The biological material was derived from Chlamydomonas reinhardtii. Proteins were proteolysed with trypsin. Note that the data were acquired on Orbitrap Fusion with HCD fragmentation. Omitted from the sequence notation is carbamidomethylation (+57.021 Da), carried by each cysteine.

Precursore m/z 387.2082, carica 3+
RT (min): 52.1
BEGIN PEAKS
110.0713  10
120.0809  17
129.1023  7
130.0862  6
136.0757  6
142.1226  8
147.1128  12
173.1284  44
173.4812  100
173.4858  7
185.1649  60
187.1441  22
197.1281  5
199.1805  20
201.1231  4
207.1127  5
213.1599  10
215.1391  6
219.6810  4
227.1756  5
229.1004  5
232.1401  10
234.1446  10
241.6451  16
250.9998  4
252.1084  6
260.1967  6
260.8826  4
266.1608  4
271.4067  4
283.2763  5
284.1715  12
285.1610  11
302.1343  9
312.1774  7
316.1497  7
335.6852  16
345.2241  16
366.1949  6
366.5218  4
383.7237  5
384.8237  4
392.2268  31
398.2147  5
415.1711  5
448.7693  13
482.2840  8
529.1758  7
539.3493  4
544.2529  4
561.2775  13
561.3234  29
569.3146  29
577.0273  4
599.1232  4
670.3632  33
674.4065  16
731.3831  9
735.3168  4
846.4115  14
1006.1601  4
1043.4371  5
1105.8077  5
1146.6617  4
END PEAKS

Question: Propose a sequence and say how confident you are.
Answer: ITVDGIYNHK - 99%

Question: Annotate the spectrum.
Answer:
110.07  H immonium
129.10  y1-H2O
130.09  y1-NH3
136.08  Y immonium
147.11  y1
187.14  a2
197.13  b2-H2O
215.14  b2
266.16  y2-H2O
284.17  y2
366.19  y6++
398.21  y3
544.25  y4-NH3
561.28  y4
731.38  y6
846.41  y7

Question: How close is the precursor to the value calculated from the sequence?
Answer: Theoretical m/z 387.2084; mass error -0.5 ppm.

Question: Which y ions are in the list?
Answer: y1, y2, y3, y4, y6 and y7.